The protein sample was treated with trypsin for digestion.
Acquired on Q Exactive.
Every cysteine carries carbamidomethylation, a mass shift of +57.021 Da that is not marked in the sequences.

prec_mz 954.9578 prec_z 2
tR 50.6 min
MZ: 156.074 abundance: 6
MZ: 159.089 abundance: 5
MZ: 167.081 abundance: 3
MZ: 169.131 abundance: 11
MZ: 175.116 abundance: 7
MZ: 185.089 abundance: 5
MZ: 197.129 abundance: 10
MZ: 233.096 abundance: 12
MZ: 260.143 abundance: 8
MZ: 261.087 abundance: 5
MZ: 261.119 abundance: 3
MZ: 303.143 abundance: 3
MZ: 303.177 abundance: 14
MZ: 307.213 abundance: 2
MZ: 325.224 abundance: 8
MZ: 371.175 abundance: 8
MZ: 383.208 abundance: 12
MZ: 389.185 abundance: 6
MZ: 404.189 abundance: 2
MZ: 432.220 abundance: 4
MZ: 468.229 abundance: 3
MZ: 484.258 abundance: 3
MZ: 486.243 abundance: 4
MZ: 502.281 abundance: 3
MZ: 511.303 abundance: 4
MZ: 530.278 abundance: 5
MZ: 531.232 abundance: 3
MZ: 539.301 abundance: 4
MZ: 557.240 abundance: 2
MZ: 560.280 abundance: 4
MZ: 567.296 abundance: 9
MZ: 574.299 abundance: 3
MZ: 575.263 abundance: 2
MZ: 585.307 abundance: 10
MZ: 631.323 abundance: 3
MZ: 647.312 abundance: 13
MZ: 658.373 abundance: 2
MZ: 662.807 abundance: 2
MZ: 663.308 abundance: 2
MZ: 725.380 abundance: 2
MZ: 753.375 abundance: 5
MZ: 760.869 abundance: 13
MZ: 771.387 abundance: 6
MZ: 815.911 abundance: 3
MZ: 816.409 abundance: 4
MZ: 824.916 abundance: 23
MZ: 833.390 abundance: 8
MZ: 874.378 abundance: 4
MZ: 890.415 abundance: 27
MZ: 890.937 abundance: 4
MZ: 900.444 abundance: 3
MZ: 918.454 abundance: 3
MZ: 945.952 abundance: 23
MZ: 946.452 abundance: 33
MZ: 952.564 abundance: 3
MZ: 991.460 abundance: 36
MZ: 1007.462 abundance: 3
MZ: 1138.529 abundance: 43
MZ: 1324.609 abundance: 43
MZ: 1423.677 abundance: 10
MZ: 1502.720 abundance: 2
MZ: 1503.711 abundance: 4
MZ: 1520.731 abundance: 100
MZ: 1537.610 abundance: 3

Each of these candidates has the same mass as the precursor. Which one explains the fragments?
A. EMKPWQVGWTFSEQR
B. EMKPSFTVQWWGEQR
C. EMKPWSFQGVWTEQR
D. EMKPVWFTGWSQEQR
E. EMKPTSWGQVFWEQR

D, EMKPVWFTGWSQEQR.

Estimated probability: 0.99
Assigned peaks: 159.09 = immonium W, 169.13 = internal-PV-CO, 175.12 = y1, 197.13 = internal-PV, 233.10 = a2, 260.14 = internal-MK, 303.18 = y2, 325.22 = internal-KPV, 371.18 = b3-H2O, 383.21 = internal-PVW, 389.19 = b3, 432.22 = y3, 468.23 = b4-H2O, 486.24 = b4, 511.30 = internal-KPVW, 530.28 = internal-PVWF, 560.28 = y4, 567.30 = b5-H2O, 585.31 = b5, 631.32 = internal-PVWFT, 647.31 = y5, 662.81 = y10²⁺, 663.31 = y10²⁺+i, 753.38 = b6-H2O, 760.87 = y12²⁺, 771.39 = b6, 815.91 = y13-H2O²⁺, 816.41 = y13-NH3²⁺, 824.92 = y13²⁺, 833.39 = y6, 890.42 = y7, 900.44 = b7-H2O, 918.45 = b7, 945.95 = parent-H2O²⁺, 946.45 = parent-NH3²⁺, 991.46 = y8, 1138.53 = y9, 1324.61 = y10, 1423.68 = y11, 1502.72 = y12-H2O, 1503.71 = y12-NH3, 1520.73 = y12